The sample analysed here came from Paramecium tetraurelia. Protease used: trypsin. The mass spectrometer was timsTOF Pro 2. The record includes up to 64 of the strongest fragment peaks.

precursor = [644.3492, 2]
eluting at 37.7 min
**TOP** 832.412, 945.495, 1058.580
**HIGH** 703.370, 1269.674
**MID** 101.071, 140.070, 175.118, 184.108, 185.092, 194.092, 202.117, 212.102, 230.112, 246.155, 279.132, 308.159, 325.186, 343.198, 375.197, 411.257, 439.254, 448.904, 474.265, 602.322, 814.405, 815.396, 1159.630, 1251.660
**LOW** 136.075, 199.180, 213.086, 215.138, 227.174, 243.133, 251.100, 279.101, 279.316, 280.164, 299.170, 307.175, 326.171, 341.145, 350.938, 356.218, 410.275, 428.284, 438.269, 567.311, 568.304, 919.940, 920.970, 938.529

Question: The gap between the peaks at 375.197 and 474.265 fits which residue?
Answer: Gap: 99.068 | Match: valine (V) | Residue mass: 99.068

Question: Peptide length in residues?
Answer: 11 amino acid residues.

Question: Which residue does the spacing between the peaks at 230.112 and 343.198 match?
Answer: A gap of 113.086 fits leucine or isoleucine (L/I), residue mass 113.084.

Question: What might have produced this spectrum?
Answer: QTLIETQVEAR
Probability: 0.99

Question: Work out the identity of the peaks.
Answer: a1 101.07 | y1 175.12 | internal LI-CO 199.18 | a2 202.12 | b2-H2O 212.10 | b2-NH3 213.09 | internal TL 215.14 | internal LI 227.17 | b2 230.11 | internal IE 243.13 | y2 246.16 | b3-H2O 325.19 | b3-NH3 326.17 | b3 343.20 | internal LIE 356.22 | y3 375.20 | b4-H2O 438.27 | b4-NH3 439.25 | y4 474.27 | b5-H2O 567.31 | y5 602.32 | y6 703.37 | y7-H2O 814.41 | y7 832.41 | y8 945.50 | y9 1058.58 | y10 1159.63

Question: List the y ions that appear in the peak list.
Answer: y1, y2, y3, y4, y5, y6, y7, y8, y9 and y10.

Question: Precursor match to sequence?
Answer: A theoretical m/z of 644.3488 puts the error at +0.6 ppm.

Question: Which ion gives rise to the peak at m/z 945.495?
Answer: m/z: 945.495 | Ion: y8 | Description: the last 8 residues (IETQVEAR), charge 1+

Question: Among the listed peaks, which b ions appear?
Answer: b2 and b3.